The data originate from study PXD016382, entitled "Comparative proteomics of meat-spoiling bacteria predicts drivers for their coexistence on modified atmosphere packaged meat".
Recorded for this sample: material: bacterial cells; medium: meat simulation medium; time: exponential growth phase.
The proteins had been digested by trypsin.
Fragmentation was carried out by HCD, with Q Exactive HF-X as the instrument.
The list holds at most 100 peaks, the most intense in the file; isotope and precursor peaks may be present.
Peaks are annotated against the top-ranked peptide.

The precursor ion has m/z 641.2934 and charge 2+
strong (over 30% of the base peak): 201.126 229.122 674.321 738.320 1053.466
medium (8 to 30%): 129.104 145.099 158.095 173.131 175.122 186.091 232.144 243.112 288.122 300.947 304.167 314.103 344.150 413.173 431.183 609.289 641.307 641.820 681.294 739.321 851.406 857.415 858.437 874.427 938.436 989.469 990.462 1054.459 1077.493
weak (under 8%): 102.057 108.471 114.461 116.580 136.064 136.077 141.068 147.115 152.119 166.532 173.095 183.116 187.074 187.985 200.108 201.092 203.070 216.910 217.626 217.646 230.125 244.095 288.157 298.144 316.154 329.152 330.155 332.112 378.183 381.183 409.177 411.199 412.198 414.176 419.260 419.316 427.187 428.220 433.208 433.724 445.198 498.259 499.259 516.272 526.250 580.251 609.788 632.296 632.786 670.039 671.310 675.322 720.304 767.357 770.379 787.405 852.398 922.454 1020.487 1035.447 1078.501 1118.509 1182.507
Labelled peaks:
175.122 → y1+ +R
304.167 → y2+ +E
433.208 → y3+ +E
580.251 → y4+ +M(+15.99)
681.294 → y5+ +T
738.320 → y6+ +G
851.406 → y7+ +I
938.436 → y8+ +S
1053.466 → y9+ +D
1182.507 → y10+ +E
229.122 → b2+ +VE
344.150 → b3+ +D
431.183 → b4+ +S
158.095 → y1-NH3+
674.321 → y6-CH4SO+
720.304 → y6-H2O+
787.405 → y7-CH4SO+
989.469 → y9-CH4SO+
1035.447 → y9-H2O+
1118.509 → y10-CH4SO+
413.173 → b4-H2O+
201.126 → a2+
316.154 → a3+
632.296 → precursor-H2O++
632.786 → precursor-NH3++
203.070 → int DS
314.103 → int EDS-H2O
332.112 → int EDS
445.198 → int EDSI
102.057 → imm E
230.125 → b2+ iso1
414.176 → b4-H2O+ iso1
675.322 → y6-CH4SO+ iso1
739.321 → y6+ iso1
Peptide matches:
1. VEDSIGTM(+15.99)EER: 0.99
PTMs: oxidation on M8 | Monoisotopic mass: 1280.5554 Da | Error: +13.1 ppm | Intensity explained: 60% | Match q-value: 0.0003 | Protein's organism: Brochothrix thermosphacta | Neutral mass: 1280.572 Da